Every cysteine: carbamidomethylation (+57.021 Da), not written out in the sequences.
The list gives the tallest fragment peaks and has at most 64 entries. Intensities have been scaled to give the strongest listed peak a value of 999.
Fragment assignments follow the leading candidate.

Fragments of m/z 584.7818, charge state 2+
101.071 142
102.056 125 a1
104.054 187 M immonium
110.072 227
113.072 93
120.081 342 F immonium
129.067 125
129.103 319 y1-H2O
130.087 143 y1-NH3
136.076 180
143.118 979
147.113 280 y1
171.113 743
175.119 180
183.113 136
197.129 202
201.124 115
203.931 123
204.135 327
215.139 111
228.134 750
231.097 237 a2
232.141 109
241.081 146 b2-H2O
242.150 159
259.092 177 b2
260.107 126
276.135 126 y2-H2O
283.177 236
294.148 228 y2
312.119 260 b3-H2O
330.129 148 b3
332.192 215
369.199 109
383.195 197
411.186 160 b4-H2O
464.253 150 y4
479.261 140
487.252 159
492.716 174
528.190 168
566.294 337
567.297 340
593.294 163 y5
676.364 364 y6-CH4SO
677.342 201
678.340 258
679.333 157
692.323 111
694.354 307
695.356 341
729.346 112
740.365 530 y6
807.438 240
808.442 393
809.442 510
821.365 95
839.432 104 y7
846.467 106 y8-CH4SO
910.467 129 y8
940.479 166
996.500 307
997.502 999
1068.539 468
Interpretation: EEAVFEAVM[Oxidation]K (99%)
Mods: oxidation on M9 | Elemental formula: C51H81N11O18S | Calculated mass: 1167.5482 Da | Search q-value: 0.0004 | Protein match: Kelch-like protein 41 (KLHL41, O60662) | Residues: 193-202 | Measured neutral mass: 1167.549 Da | Order not fixed by the main ion series: A7-V8
Apparently also in the isolation window: VAGMLQSFQGK (2+), giving b2 171.113, y2 204.135, b3 228.134, y3 332.192, y4 479.261, y5 566.294, y6 694.354, y7 807.438

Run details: Organism(s): Homo sapiens. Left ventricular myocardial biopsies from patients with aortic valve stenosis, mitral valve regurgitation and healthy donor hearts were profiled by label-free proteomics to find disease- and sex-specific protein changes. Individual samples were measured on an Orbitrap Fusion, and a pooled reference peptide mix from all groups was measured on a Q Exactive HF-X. The sample: run type: pooled QC; method: Q Exactive HF-X, label-free data-dependent acquisition, unfractionated. Enzyme: trypsin. The fragments were produced by HCD.